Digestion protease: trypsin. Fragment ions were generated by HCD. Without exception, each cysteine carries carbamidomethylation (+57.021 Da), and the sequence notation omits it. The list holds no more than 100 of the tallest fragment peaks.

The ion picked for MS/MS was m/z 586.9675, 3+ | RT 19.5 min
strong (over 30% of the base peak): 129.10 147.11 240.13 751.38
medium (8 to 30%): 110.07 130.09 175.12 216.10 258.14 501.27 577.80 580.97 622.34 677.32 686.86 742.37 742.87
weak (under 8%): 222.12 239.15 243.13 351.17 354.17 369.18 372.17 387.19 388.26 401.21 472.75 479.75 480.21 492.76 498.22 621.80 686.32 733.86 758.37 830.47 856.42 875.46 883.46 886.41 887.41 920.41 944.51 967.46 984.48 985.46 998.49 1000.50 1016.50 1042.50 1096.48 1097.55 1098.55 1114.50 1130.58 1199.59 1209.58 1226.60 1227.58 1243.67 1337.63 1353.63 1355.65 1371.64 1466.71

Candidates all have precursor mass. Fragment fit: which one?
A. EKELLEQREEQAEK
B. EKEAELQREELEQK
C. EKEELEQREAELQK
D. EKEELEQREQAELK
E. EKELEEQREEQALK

The answer is C. Matched b and y ion counts: 6 for A, 8 for B, 15 for C, 12 for D and 10 for E.

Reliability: secure, 99%
Annotation:
129.10: y1-H2O
130.09: y1-NH3
147.11: y1
240.13: b2-H2O
243.13: int EL
258.14: b2
354.17: int EEL-H2O
369.18: b3-H2O
372.17: int EEL
387.19: b3
388.26: y3
492.76: y8-NH3++
498.22: b4-H2O
501.27: y8++
580.97: precursor-H2O+++
621.80: b10++
622.34: y10++
677.32: b11-H2O++
686.32: b11++
686.86: y11++
733.86: b12-H2O++
742.37: y12-H2O++
742.87: b12++
751.38: y12++
886.41: b7
1130.58: y9
1243.67: y10
1353.63: b11-H2O
1371.64: b11
1466.71: b12-H2O